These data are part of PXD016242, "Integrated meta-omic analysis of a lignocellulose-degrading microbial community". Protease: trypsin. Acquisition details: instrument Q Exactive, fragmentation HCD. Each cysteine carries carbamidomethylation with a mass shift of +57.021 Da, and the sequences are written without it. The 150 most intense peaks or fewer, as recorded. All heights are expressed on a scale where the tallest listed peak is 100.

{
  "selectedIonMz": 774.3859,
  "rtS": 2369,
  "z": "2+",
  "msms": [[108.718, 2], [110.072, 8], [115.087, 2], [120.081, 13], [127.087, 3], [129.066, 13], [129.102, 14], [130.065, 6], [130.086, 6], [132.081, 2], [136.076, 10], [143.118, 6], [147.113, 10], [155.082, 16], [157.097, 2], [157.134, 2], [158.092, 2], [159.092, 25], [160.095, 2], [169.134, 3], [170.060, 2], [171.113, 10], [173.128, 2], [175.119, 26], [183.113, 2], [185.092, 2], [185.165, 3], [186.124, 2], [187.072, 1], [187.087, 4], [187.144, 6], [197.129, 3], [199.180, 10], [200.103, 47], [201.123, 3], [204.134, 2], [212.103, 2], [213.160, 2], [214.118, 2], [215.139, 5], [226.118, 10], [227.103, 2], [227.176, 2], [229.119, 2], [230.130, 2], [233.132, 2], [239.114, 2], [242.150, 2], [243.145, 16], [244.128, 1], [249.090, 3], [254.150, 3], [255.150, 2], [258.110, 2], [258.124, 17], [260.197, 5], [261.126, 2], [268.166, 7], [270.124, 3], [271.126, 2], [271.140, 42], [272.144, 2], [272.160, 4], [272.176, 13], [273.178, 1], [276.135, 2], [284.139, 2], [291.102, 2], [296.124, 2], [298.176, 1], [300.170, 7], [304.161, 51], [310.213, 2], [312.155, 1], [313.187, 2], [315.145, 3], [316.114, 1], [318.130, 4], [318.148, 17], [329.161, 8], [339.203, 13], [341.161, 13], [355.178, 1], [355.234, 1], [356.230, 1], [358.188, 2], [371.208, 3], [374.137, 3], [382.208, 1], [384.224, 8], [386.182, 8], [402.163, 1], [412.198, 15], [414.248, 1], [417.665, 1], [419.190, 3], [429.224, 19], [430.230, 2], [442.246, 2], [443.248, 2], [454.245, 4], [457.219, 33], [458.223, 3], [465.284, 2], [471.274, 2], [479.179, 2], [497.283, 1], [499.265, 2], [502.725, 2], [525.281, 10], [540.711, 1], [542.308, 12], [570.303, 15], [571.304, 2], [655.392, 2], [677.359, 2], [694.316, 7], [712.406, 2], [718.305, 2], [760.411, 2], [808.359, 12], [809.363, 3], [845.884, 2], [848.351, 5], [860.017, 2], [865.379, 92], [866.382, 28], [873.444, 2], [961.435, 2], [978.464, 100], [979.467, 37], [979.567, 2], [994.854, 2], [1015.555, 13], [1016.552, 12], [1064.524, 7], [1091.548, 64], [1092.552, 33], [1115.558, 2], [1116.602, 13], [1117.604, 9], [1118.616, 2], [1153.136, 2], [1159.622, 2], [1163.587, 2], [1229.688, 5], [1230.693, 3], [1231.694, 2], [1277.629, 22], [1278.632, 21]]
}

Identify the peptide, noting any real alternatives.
{"GAAAWIIGNFQDER": "near certain, 99%"}

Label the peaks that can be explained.
120.081: imm(F) | 129.066: b2 | 143.118: int IG-28 | 158.092: y1-17 | 159.092: imm(W) | 160.095: imm(W) isotope | 171.113: int IG | 175.119: y1 | 199.180: int II-28 | 200.103: b3 | 214.118: int AAA | 227.176: int II | 230.130: int AW-28 | 243.145: a4 | 258.124: int AW | 271.140: b4 | 272.144: b4 isotope | 272.176: int WI-28 | 273.178: int WI-28 isotope | 276.135: int FQ | 300.170: int WI | 304.161: y2 | 329.161: int AAW | 371.208: int AWI | 402.163: y3-17 | 419.190: y3 | 429.224: a5 | 430.230: a5 isotope | 442.246: int AAWI | 457.219: b5 | 458.223: b5 isotope | 542.308: a6 | 570.303: b6 | 571.304: b6 isotope | 694.316: y5 | 808.359: y6 | 809.363: y6 isotope | 848.351: y7-17 | 865.379: y7 | 866.382: y7 isotope | 961.435: y8-17 | 978.464: y8 | 979.467: y8 isotope | 1091.548: y9 | 1092.552: y9 isotope | 1277.629: y10 | 1278.632: y10 isotope